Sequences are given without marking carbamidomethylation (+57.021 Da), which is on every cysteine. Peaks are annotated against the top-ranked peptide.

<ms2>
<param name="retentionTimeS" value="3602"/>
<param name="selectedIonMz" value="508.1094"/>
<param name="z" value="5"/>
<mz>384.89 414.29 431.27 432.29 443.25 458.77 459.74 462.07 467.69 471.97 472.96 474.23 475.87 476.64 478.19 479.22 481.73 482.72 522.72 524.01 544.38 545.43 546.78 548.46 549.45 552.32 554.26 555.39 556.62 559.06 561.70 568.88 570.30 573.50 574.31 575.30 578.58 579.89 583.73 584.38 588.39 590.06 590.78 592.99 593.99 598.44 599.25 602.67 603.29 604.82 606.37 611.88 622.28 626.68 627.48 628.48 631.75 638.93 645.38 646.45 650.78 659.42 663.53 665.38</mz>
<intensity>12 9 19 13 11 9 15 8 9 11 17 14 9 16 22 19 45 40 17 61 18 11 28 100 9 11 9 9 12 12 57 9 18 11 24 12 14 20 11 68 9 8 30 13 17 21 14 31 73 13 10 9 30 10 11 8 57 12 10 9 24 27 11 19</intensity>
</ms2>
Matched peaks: 431.27 -> y3 | 544.38 -> y4 | 645.38 -> y5 | 584.38 -> y15+++
Peptide matches:
1. DASNSRRLIVVSNRLPITIKRK: very strong
PTMs: none
Theoretical neutral mass: 2535.5085 Da
Precursor error: +0.8 ppm
Bond coverage: 4 of 21
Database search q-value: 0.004
Precursor neutral mass: 2535.511 Da
Residues the ladder does not order: D1-R7, L8-I17, K20-K22

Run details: In terms of species, the sample is from Schizosaccharomyces pombe OY26. Sample details: strain: oy26; material: whole cell lysate; extract: in-gel digest with AspN. The peptides result from digestion with Asp-N. Run on LTQ Orbitrap Elite, fragmented with CID. Fragment tolerance: 0.5 m/z.